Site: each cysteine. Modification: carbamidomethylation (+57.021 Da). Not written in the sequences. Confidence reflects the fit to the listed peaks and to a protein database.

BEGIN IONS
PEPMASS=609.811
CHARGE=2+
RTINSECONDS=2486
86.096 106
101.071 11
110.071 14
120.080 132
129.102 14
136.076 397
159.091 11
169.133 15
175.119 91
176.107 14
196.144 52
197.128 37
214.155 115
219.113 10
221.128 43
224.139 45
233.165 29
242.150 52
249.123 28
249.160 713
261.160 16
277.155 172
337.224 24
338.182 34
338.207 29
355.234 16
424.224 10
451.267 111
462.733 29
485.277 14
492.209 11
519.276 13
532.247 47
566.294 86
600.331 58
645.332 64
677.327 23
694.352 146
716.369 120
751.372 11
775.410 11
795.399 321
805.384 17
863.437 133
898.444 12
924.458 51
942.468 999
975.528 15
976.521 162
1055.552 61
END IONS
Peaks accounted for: 175.119: y1+ +R; 338.182: y2+ +Y; 451.267: y3+ +L; 566.294: y4+ +D; 694.352: y5+ +Q; 795.399: y6+ +T; 942.468: y7+ +F; 1055.552: y8+ +I; 277.155: b2+ +YI; 424.224: b3+ +F; 677.327: y5-NH3+; 924.458: y7-H2O+; 462.733: y7-H2O++; 519.276: y8-H2O++; 863.437: b7-H2O+; 249.160: a2+; 221.128: FT-CO internal; 233.165: IF-CO internal; 249.123: FT internal; 261.160: IF internal; 492.209: FTQD internal; 86.096: imm(L/I); 101.071: imm(Q); 120.080: imm(F); 136.076: imm(Y)
Candidates, best first:
1. YIFTQDLYR (high, 99%)
Modifications: none
Calculated monoisotopic mass: 1217.6081 Da
Bond coverage: 8 of 8
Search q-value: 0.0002
Neutral mass: 1217.607 Da
Residues whose order the peaks leave open: none
Further peaks fit a co-eluting peptide: QILFALNQDR (2+), giving 242.150: b2+; 355.234: b3+; 532.247: y4+; 645.332: y5+; 716.369: y6+; 976.521: y8+

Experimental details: Species: Prevotella intermedia ATCC 25611 = DSM 20706. Recorded for this sample: strain: ATCC 25611. Cleaved with trypsin. The measurements were made on Orbitrap Fusion Lumos.